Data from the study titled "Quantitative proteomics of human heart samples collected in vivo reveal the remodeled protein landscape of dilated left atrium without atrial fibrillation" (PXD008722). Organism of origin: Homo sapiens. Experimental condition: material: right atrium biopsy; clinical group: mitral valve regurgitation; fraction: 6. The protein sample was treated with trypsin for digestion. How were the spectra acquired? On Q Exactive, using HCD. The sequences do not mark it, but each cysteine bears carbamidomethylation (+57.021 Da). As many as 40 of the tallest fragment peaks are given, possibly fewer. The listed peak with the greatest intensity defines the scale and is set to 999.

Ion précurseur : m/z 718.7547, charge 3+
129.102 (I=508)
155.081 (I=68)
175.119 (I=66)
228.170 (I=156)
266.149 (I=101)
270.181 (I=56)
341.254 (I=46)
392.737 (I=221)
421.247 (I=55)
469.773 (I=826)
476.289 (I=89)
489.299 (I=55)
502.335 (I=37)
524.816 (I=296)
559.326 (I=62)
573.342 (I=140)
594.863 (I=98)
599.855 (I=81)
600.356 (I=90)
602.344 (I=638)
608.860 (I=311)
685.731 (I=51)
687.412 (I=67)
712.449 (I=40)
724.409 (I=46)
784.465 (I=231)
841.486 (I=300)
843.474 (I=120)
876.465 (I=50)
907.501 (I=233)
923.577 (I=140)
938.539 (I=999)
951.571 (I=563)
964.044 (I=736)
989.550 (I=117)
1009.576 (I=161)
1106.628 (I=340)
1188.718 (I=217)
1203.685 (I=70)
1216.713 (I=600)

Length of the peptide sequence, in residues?
Residue count: 21.

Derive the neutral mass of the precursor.
2153.242 Da, calculated as (m/z − 1.00728) × 3.

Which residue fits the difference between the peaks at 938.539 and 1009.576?
For a gap of 71.037, the match is alanine (A), with residue mass 71.037.

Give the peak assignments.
[(175.119, "y1"), (502.335, "y4"), (687.412, "y6"), (784.465, "y7"), (392.737, "y7++"), (841.486, "y8"), (421.247, "y8++"), (938.539, "y9"), (469.773, "y9++"), (1009.576, "y10"), (1106.628, "y11"), (1203.685, "y12"), (602.344, "y12++"), (843.474, "y17++"), (907.501, "y18++"), (964.044, "y19++"), (685.731, "y20+++"), (228.170, "b2"), (341.254, "b3"), (712.449, "b6"), (951.571, "b9"), (476.289, "b9++"), (524.816, "b10++"), (573.342, "b11++"), (1216.713, "b12"), (608.860, "b12++"), (599.855, "b12-H2O++"), (923.577, "a9"), (1188.718, "a12"), (155.081, "internal PG"), (266.149, "internal APP"), (600.356, "b12-H2O++ M+1")]

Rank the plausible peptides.
#1 VKLQSRPAAPPAPGPGQLTLR: firm, 99%